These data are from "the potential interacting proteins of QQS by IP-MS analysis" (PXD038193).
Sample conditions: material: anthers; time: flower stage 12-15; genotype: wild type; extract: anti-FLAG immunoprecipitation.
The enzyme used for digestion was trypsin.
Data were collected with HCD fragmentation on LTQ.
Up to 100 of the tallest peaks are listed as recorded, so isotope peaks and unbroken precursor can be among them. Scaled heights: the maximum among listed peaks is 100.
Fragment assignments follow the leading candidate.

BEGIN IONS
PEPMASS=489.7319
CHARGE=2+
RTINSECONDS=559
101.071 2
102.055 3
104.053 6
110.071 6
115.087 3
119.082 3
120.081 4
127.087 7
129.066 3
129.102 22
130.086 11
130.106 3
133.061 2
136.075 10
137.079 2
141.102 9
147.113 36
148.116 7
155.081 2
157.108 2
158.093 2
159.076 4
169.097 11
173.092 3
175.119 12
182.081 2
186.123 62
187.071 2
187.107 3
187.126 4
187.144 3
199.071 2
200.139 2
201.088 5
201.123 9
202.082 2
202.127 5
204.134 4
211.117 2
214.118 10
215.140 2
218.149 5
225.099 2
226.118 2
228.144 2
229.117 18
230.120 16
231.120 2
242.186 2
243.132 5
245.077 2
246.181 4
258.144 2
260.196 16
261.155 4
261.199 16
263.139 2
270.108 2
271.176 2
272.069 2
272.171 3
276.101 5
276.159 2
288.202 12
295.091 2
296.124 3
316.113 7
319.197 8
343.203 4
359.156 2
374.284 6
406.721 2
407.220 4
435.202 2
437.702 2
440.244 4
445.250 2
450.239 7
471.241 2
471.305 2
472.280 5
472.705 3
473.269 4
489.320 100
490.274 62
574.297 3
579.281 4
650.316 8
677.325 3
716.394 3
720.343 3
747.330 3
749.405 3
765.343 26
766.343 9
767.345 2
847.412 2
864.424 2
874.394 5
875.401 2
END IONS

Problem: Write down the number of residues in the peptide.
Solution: The peptide has 9 residues.

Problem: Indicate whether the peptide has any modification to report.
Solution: No, none to report.

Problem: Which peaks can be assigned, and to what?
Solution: 147.113 = y1, 218.149 = y2, 319.197 = y3, 450.239 = y4, 579.281 = y5, 650.316 = y6, 765.343 = y7, 214.118 = b2, 129.102 = y1-H2O, 130.086 = y1-NH3, 200.139 = y2-H2O, 201.123 = y2-NH3, 747.330 = y7-H2O, 186.123 = a2, 316.113 = internal DAE, 102.055 = imm E, 104.053 = imm M, 130.106 = y1-H2O M+1, 148.116 = y1 M+1, 187.126 = a2 M+1, 766.343 = y7 M+1, 767.345 = y7 M+2

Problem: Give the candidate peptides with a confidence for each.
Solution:
1. NVDAEMTAK (0.99)

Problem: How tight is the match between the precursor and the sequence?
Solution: We calculate m/z 489.7317, so the error is +0.5 ppm.

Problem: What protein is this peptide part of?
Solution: DUF1216 domain-containing protein (At3g28830, A0A654FDI8), residues 91 to 99 (other genes whose proteins hold it: 4).

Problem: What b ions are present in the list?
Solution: b2.